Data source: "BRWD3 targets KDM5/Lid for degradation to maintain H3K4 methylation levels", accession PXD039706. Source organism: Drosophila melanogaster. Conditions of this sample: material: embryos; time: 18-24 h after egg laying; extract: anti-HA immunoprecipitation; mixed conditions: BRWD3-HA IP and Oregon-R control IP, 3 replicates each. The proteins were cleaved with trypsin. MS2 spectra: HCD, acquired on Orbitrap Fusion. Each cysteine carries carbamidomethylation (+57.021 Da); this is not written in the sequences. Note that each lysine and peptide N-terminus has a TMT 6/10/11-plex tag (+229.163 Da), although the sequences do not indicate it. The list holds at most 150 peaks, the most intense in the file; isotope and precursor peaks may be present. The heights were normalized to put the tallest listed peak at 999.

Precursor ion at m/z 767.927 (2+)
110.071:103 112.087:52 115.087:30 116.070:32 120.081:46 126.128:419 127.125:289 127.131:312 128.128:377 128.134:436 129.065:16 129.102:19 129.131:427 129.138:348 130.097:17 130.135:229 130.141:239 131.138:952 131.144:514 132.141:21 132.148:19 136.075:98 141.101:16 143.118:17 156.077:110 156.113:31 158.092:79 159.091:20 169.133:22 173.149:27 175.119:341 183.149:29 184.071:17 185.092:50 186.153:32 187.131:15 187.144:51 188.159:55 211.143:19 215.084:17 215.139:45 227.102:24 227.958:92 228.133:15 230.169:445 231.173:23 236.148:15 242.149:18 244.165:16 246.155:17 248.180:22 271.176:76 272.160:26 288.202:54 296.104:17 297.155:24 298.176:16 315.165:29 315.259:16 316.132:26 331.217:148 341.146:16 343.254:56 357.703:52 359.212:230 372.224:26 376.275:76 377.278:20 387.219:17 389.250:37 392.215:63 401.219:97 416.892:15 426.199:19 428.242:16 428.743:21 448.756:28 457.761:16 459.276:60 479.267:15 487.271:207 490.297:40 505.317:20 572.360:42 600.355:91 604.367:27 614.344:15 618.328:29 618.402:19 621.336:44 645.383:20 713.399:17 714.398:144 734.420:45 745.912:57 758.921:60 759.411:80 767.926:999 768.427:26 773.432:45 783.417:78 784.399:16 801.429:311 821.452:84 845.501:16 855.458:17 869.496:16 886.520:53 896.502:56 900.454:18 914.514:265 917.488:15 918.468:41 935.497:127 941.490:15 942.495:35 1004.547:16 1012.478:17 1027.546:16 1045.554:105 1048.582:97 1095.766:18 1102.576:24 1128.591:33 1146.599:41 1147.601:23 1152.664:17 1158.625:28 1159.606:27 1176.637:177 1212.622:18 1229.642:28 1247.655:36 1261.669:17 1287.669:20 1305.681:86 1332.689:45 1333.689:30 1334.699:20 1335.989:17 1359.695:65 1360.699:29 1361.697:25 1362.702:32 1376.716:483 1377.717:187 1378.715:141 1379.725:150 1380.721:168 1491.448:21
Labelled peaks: {"112.087": "imm(R-NH3)", "126.128": "reporter ion", "127.125": "reporter ion", "127.131": "reporter ion", "128.128": "reporter ion", "128.134": "reporter ion", "129.131": "reporter ion", "129.138": "reporter ion", "130.135": "reporter ion", "130.141": "reporter ion", "131.138": "reporter ion", "131.144": "reporter ion", "132.141": "reporter ion 13C", "132.148": "reporter ion 13C", "158.092": "y1-NH3", "175.119": "y1", "187.144": "int. TL-CO", "215.139": "int. TL", "228.133": "int. LN", "230.169": "whole tag", "231.173": "whole tag 13C", "242.149": "int. QL", "271.176": "y2-NH3", "288.202": "y2", "297.155": "int. LNS-H2O", "315.165": "int. LNS", "331.217": "a1", "359.212": "b1", "372.224": "y3-NH3", "389.250": "y3", "459.276": "a2", "487.271": "b2", "490.297": "y4", "572.360": "a3", "600.355": "b3", "621.336": "y5", "714.398": "b4", "734.420": "y6", "758.921": "prec-H2O^2", "759.411": "prec-NH3^2", "767.926": "prec^2", "768.427": "prec^2 13C", "773.432": "a5", "783.417": "b5-H2O", "784.399": "b5-NH3", "801.429": "b5", "821.452": "y7", "886.520": "a6", "896.502": "b6-H2O", "914.514": "b6", "917.488": "y8-H2O", "918.468": "y8-NH3", "935.497": "y8", "1027.546": "b7-H2O", "1045.554": "b7", "1048.582": "y9", "1128.591": "b8-H2O", "1146.599": "b8", "1147.601": "b8 13C", "1158.625": "y10-H2O", "1159.606": "y10-NH3", "1176.637": "y10", "1229.642": "b9-H2O", "1247.655": "b9"}
Top candidate: EQLNSLMTTLR
Reliability: very high
Mods: only the fixed ones
Monoisotopic mass: 1533.8388 Da
Cleavages seen: 10 of 10
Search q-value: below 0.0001
Precursor neutral mass: 1533.839 Da
Residues whose order the peaks leave open: none